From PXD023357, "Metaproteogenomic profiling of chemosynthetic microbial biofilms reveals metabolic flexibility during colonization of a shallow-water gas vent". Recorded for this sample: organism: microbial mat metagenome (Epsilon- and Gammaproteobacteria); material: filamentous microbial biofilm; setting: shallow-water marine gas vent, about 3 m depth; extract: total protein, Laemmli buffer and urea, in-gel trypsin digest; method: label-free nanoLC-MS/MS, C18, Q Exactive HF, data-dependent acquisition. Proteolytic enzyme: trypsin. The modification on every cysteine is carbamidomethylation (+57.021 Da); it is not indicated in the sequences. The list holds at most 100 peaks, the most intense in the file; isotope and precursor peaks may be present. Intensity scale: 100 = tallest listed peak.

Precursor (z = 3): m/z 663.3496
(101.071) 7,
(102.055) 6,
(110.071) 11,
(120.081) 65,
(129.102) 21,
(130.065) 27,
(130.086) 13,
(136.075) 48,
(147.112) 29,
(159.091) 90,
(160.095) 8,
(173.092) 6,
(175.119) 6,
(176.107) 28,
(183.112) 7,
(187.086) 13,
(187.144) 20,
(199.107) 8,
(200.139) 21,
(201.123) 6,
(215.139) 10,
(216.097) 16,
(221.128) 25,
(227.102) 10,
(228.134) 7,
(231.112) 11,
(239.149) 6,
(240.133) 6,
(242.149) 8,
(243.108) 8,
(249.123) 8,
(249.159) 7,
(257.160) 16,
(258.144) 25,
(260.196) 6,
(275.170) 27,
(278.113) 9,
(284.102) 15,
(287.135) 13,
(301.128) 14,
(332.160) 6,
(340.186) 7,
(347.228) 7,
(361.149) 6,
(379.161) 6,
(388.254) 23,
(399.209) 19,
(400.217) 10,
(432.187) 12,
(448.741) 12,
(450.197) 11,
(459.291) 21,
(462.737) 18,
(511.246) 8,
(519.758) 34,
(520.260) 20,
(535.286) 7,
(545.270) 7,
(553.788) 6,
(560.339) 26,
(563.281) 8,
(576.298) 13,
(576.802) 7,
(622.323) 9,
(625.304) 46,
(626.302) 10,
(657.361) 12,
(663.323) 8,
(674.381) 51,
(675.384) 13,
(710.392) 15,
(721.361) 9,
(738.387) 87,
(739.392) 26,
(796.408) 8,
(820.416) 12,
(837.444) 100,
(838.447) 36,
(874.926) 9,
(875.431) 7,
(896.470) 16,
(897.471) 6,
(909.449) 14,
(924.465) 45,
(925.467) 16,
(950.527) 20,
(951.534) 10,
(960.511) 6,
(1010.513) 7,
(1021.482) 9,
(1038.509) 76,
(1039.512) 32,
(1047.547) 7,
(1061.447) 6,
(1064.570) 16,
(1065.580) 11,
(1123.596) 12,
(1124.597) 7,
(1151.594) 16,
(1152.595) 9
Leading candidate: NQRPELWNIYNTAIQK (0.99)
Molecular formula: C89H138N26O26
Neutral mass: 1987.027 Da
Ions assigned: immonium Q (101.071) | immonium E (102.055) | y1-H2O (129.102) | y1-NH3 (130.086) | immonium Y (136.075) | y1 (147.112) | immonium W (159.091) | immonium W isotope (160.095) | internal TA (173.092) | internal PE-CO (199.107) | internal NI-CO (200.139) | internal NT (216.097) | internal PE (227.102) | internal NI (228.134) | internal IQ (242.149) | b2 (243.108) | y2-H2O (257.160) | y2-NH3 (258.144) | y2 (275.170) | internal YN (278.113) | internal NTA (287.135) | internal WN (301.128) | internal PEL (340.186) | internal YNT-H2O (361.149) | internal YNT (379.161) | y3 (388.254) | b3 (399.209) | internal NTAI (400.217) | internal YNTA (450.197) | y4 (459.291) | b7++ (462.737) | b8-NH3++ (511.246) | b8++ (519.758) | b8++ isotope (520.260) | y5 (560.339) | b9++ (576.298) | b9++ isotope (576.802) | b5 (625.304) | b5 isotope (626.302) | y6-NH3 (657.361) | y6 (674.381) | y6 isotope (675.384) | a6 (710.392) | b6-NH3 (721.361) | b6 (738.387) | b6 isotope (739.392) | y7-NH3 (820.416) | y7 (837.444) | y7 isotope (838.447) | a7 (896.470) | a7 isotope (897.471) | b7 (924.465) | b7 isotope (925.467) | y8 (950.527) | y8 isotope (951.534) | a8 (1010.513) | b8-NH3 (1021.482) | b8 (1038.509) | b8 isotope (1039.512) | y9-NH3 (1047.547) | y9 (1064.570) | y9 isotope (1065.580) | a9 (1123.596) | a9 isotope (1124.597) | b9 (1151.594) | b9 isotope (1152.595)